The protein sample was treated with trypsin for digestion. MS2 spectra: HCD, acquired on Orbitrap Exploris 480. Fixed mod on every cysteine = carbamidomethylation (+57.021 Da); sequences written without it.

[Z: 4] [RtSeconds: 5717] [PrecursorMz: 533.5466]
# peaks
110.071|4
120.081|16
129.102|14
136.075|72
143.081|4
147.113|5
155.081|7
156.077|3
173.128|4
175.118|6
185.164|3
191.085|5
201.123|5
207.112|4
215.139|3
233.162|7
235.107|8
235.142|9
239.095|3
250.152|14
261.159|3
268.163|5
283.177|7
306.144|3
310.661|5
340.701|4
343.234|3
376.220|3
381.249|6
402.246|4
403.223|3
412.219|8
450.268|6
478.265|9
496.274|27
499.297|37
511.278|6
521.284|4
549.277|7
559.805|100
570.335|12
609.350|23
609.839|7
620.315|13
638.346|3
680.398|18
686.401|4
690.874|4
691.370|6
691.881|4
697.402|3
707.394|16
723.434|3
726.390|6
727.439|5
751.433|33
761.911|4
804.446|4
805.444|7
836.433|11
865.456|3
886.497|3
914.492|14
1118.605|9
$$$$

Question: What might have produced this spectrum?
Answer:
  PGILDIAAYVPGKEHAPGVAR, very strong, 99%

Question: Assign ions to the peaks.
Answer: 559.805 = y11 2+, 136.075 = imm(Y), 499.297 = y5, 751.433 = b8, 496.274 = b5, 609.350 = b6, 680.398 = b7, 707.394 = y7, 914.492 = b9, 250.152 = y5 2+, 620.315 = PGKEHA internal, 570.335 = y6, 836.433 = y8, 1118.605 = y11, 478.265 = b5-H2O, 412.219 = PGKE internal, 235.107 = AY internal, 283.177 = PGK internal, 549.277 = PGKEH internal, 155.081 = b2, 726.390 = y14 2+, 511.278 = y10 2+, 175.118 = y1, 381.249 = b4, 691.370 = y13 2+ isotope, 268.163 = b3, 521.284 = b15 3+, 110.071 = imm(H), 402.246 = y4, 143.081 = AA internal, 761.911 = y15 2+, 690.874 = y13 2+, 207.112 = AY-CO internal, 886.497 = a9, 723.434 = a8, 865.456 = b17 2+, 306.144 = AAY internal

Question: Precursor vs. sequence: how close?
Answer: Expected m/z 533.5469; deviation -0.6 ppm.

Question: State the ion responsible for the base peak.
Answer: The signal at m/z 559.805 is annotated y11 2+: the last 11 residues (PGKEHAPGVAR), charge 2+.

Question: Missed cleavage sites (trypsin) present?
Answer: 1 altogether: after K13.